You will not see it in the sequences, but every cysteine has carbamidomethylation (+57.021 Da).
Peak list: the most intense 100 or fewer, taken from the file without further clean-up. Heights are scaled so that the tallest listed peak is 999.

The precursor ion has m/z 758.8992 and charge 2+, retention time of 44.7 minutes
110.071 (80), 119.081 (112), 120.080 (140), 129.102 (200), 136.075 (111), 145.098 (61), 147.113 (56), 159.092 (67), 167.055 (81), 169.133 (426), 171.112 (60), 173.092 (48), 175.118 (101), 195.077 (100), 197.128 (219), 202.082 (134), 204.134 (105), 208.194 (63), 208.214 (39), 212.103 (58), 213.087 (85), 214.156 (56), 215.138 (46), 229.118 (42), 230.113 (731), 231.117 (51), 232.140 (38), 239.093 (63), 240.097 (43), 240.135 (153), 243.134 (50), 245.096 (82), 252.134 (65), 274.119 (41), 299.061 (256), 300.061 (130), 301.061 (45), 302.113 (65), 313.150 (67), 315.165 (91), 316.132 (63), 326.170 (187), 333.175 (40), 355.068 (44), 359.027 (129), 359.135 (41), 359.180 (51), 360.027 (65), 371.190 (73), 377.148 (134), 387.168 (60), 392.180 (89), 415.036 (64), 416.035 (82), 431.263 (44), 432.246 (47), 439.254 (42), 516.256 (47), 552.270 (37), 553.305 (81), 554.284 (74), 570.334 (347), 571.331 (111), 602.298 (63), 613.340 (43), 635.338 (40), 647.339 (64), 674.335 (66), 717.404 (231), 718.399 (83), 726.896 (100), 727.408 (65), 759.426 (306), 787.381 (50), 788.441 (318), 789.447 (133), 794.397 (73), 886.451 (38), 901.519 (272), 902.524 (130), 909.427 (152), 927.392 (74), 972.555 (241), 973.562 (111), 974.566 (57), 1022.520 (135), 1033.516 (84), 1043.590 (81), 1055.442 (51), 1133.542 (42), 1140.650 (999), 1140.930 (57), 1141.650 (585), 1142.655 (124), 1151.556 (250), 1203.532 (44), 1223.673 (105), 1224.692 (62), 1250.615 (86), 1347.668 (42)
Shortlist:
1. TQM(ox)PAALAFPLQGR	99%
Molecular formula: C67H109N19O19S | Precursor error: -1.9 ppm | Share of listed intensity explained: 47% | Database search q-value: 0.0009 | Order taken from the database: T1-Q2, P10-Q12
Labelled peaks: y(1) +R (175.118); y(2) +G (232.140); y(5) +PLQ (570.334); y(6) +F (717.404); y(7) +A (788.441); y(8) +L (901.519); y(9) +A (972.555); y(10) +A (1043.590); y(11) +P (1140.650); b(2) +TQ (230.113); b(3) +M(ox) (377.148); y(5)-NH3 (553.305); b(2)-H2O (212.103); b(2)-NH3 (213.087); b(3)-CH4SO (313.150); b(3)-H2O (359.135); p-CH4SO 2+ (726.896); int(PAA) (240.135); int(M(ox)PA) (316.132); int(M(ox)PAA) (387.168); imm F (120.080); b(2) iso1 (231.117); y(7) iso1 (789.447); y(8) iso1 (902.524); y(9) iso1 (973.562); y(9) iso2 (974.566); y(11) iso1 (1141.650); y(11) iso2 (1142.655)

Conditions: Peptides were generated by digestion with trypsin. How were the spectra acquired? On Q Exactive, using HCD.